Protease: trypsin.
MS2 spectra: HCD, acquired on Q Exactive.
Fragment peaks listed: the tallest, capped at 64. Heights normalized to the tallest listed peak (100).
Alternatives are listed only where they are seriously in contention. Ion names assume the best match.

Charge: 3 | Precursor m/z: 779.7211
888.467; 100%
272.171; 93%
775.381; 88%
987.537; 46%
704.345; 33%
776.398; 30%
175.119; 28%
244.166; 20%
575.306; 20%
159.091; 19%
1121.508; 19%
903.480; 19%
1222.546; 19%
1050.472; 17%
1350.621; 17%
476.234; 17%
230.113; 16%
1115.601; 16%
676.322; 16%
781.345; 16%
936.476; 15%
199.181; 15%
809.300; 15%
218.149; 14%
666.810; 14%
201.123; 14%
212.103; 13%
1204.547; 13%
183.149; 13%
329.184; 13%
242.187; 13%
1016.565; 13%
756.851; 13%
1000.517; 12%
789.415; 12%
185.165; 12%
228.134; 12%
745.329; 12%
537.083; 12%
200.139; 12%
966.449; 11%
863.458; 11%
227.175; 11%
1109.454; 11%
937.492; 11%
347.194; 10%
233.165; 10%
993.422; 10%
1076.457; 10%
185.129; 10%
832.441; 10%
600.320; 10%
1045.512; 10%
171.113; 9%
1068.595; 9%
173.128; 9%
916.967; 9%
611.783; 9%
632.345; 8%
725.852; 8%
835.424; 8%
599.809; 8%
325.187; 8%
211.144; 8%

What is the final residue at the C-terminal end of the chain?
K, lysine.

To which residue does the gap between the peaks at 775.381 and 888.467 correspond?
Gap: 113.086 | Match: leucine or isoleucine (L/I) | Residue mass: 113.084

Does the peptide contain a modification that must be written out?
Affirmative: carbamidomethylation on C7.

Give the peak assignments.
* 218.149 = y2
* 347.194 = y3
* 476.234 = y4
* 575.306 = y5
* 704.345 = y6
* 775.381 = y7
* 888.467 = y8
* 987.537 = y9
* 1115.601 = y10
* 242.187 = b2
* 1050.472 = b9
* 1121.508 = b10
* 1222.546 = b11
* 611.783 = b11 2+
* 1350.621 = b12
* 200.139 = y2-H2O
* 201.123 = y2-NH3
* 329.184 = y3-H2O
* 600.320 = b5-NH3
* 1204.547 = b11-H2O
* 666.810 = b12-H2O 2+
* 183.149 = internal LP-CO
* 185.129 = internal LA
* 211.144 = internal LP
* 212.103 = internal TQ-H2O
* 228.134 = internal QV
* 230.113 = internal TQ

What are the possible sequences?
KLPMFGC(cam)TDATQVLAEVEEAK (99%)